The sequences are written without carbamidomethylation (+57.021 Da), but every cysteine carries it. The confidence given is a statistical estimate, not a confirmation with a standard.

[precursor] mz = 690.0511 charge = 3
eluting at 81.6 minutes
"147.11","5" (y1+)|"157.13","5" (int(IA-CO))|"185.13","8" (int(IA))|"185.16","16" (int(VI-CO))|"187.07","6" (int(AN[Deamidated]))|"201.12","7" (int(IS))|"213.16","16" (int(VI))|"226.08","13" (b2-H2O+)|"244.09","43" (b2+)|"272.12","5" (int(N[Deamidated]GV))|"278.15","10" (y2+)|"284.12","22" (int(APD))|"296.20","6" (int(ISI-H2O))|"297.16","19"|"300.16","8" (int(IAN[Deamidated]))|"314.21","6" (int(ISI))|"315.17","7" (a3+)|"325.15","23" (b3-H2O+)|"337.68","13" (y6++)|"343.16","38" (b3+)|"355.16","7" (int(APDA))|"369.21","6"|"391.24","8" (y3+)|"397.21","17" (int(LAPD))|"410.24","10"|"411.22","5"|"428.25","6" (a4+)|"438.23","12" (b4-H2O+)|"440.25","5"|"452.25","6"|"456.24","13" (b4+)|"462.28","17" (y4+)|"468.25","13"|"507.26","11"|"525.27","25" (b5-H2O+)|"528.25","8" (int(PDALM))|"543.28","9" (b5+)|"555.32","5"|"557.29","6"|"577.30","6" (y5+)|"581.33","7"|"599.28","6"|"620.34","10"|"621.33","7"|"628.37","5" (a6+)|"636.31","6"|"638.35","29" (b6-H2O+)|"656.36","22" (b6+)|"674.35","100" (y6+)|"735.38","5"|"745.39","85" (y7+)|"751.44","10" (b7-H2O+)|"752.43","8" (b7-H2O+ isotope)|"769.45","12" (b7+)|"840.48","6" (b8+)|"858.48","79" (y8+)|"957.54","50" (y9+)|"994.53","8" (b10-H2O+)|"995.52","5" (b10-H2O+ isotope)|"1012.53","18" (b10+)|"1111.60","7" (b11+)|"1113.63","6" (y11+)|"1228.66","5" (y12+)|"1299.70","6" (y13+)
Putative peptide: ENVISIIAN[Deamidated]GVVLAPDALMK (firm)
Mods: deamidation on N9 | Formula: C92H158N22O29S | Share of listed intensity explained: 87% | Backbone bonds with an ion: 18 of 19 | Protein's organism: Photorhabdus laumondii

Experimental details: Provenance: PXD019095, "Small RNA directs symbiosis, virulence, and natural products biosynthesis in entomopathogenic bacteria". The specimen is from Photorhabdus laumondii. Proteolytic enzyme: trypsin. The instrument in this experiment was Q Exactive.